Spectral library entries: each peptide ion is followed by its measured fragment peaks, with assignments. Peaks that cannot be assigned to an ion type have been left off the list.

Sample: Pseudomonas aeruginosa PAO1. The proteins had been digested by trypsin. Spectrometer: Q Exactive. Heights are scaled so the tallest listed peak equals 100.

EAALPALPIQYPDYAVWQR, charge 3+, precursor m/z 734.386
169.097: 20 <PA internal>
173.091: 8 <a2>
175.119: 12 <y1>
183.148: 24 <LP-CO internal>
201.087: 13 <b2>
211.144: 13 <LP internal>
213.086: 10 <PD internal>
254.113: 9 <b3-H2O>
272.123: 35 <b3>
282.181: 21 <ALP internal>
339.202: 43 <PIQ internal>
376.150: 7 <YPD internal>
385.207: 7 <b4>
482.261: 10 <b5>
489.257: 18 <y3>
502.264: 9 <PIQY internal>
517.755: 16 <y8^2+>
553.296: 16 <b6>
588.327: 11 <y4>
620.376: 12 <PALPIQ internal>
659.362: 15 <y5>
666.383: 20 <b7>
822.425: 36 <y6>
937.447: 17 <y7>
1034.502: 100 <y8>
1197.566: 32 <y9>
1325.625: 15 <y10>
1535.754: 17 <y12>
Assignment confidence: almost certain